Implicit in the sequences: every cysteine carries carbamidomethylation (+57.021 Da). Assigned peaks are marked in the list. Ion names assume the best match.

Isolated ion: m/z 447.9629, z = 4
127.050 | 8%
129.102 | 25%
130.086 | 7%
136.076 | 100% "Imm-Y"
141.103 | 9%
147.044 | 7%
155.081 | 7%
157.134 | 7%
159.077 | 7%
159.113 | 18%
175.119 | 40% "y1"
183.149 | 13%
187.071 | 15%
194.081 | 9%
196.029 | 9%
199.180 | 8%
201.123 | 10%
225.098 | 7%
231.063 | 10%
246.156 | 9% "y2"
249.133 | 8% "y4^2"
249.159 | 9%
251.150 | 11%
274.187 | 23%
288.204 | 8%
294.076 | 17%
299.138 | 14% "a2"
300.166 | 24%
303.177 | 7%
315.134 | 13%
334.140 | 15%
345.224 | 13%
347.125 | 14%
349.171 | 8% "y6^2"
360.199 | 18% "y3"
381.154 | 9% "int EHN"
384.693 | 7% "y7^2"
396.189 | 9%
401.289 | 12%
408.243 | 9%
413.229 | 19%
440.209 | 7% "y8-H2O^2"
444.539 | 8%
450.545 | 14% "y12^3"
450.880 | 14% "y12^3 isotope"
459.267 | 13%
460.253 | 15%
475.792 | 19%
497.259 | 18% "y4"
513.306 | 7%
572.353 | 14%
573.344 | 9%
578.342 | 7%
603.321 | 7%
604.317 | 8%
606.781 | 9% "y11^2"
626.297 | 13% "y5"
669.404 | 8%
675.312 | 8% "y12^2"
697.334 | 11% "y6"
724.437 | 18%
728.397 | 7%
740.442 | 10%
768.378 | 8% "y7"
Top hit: YYLHSVEEAAEHNAR
Certainty: secure, 99%
Elemental formula: C78H113N23O26
Monoisotopic mass: 1787.8227 Da
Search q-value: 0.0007

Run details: Recorded for this sample: organism: Synechococcus; treatment: cyanophage infection. Proteins were cut into peptides with trypsin. Acquisition: HCD on Q Exactive.